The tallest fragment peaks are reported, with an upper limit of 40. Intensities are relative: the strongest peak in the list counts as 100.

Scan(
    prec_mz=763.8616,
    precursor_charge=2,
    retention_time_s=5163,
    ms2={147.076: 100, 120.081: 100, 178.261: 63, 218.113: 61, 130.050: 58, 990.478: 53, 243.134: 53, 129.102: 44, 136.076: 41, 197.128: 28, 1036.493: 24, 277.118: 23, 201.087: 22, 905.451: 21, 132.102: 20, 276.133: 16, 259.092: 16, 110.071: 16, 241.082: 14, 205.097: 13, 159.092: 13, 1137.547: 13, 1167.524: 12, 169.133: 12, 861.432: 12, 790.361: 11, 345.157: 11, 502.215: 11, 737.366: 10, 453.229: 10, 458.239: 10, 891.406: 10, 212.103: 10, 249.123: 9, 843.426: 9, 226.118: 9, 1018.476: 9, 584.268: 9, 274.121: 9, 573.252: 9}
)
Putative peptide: FGAFSINPAMMAAAQ, almost certain, 99%
Monoisotopic mass: 1525.7058 Da; Precursor mass error: +1.9 ppm; Cleavages seen: 8 of 14; Protein: TAR DNA-binding protein 43 (TARDBP, Q13148); Position in protein: 313-327; Taxon: Homo sapiens; Neutral mass: 1525.709 Da; Residues whose order the peaks leave open: F1-G2, F4-N7, P8-A9
Peak identities: y1 at 147.076 | y2 at 218.113 | y8 at 790.361 | b2 at 205.097 | b3 at 276.133 | b7 at 737.366 | b9 at 905.451 | b10 at 1036.493 | b11 at 1167.524 | y1-NH3 at 130.050 | y2-NH3 at 201.087 | b10-H2O at 1018.476 | internal NP at 212.103 | internal MAA at 274.121 | internal MAAA at 345.157 | internal PAMMA at 502.215 | internal PAMMAA at 573.252 | imm F at 120.081

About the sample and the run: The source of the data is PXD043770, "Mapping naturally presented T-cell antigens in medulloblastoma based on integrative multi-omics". Taxonomy: Homo sapiens. Conditions of this sample: material: brain tumor tissue; clinical group: medulloblastoma; extract: HLA class II immunoprecipitation (Tü39 and L243). No protease digestion was performed before the peptides were measured. The mass spectrometer used was Orbitrap Fusion Lumos, with HCD as the fragmentation method.